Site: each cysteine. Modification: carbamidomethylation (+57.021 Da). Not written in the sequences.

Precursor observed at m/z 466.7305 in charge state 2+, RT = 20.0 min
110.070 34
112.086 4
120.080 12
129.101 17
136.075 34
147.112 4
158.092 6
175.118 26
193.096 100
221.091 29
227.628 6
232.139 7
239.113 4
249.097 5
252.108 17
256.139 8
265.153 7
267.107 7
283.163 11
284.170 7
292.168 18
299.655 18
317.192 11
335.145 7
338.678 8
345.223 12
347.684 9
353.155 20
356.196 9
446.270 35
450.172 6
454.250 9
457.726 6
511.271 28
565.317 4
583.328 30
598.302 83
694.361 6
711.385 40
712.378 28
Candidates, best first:
* GYEHTLGR (0.99)
Formula: C40H61N13O13
Calculated mass: 931.4512 Da
Precursor error: -5.1 ppm
Explained intensity: 53%
Source protein: Alpha-glycosyltransferase-like protein Glycosyltransferase family 4 (Fjoh_0312, A5FN63)
Location: 207-214
Organism: Flavobacterium johnsoniae
Observed mass: 931.446 Da
Assignments:
mz,ion
110.070,immonium H
112.086,immonium R-NH3
136.075,immonium Y
158.092,y1-NH3
175.118,y1
193.096,a2
221.091,b2
232.139,y2
239.113,int(HT)
249.097,int(EH-H2O)
267.107,int(EH)
283.163,y5-H2O++
292.168,y5++
345.223,y3
347.684,y6-H2O++
446.270,y4
457.726,p-H2O++
565.317,y5-H2O
583.328,y5
694.361,y6-H2O
Looks chimeric with: GYLSGHAAR/2 at m/z 466.24, with y3 317.192, y4 454.250, y5 511.271, y6 598.302, y7 711.385

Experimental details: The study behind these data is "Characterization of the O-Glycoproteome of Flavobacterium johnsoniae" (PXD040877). The sample was sourced from Flavobacterium johnsoniae UW101. Sample details: strain: UW101; material: soluble fraction; extract: SDS-PAGE gel bands, trypsin digest. Cleavage enzyme: trypsin. MS/MS acquired on Orbitrap Fusion Lumos.